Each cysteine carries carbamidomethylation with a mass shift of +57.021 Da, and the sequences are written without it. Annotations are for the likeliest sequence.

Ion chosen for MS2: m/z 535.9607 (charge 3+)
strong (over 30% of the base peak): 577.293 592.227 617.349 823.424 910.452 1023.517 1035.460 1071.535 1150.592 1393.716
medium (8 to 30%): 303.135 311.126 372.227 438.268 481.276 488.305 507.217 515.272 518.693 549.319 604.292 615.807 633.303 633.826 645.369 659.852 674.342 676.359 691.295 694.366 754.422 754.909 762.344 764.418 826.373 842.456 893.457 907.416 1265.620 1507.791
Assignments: 438.27 is b4-H2O, 488.31 is y4, 617.35 is y5, 764.42 is y6, 842.46 is b7, 893.46 is y7, 1150.59 is y9, 1265.62 is y10, 1393.72 is y11
Possible sequences: {"VIKDKEEFEEVLK": 0.99}
Molecular formula: C73H120N16O24
Theoretical neutral mass: 1604.8661 Da
Precursor error: -3.6 ppm
Bond coverage: 7 of 12
Protein match: Thioredoxin domain-containing protein 2 (Txndc2, Q6P902)
Taxon: Mus musculus
Neutral mass: 1604.860 Da
Order taken from the database: V1-I2, K5-E6, E10-K13

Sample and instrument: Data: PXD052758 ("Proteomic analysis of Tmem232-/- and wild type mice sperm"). This sample is of Mus musculus origin. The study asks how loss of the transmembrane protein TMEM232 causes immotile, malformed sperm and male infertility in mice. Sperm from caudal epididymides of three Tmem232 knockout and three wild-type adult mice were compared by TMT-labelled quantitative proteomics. Sample conditions: material: sperm from caudal epididymis; time: 8 weeks old; multiplexed genotypes: Tmem232 knockout and wild type. The enzyme used for digestion was trypsin. What were the spectra measured on? timsTOF Pro. Multiply charged fragments may be listed at their singly charged m/z, since the data were charge-deconvoluted.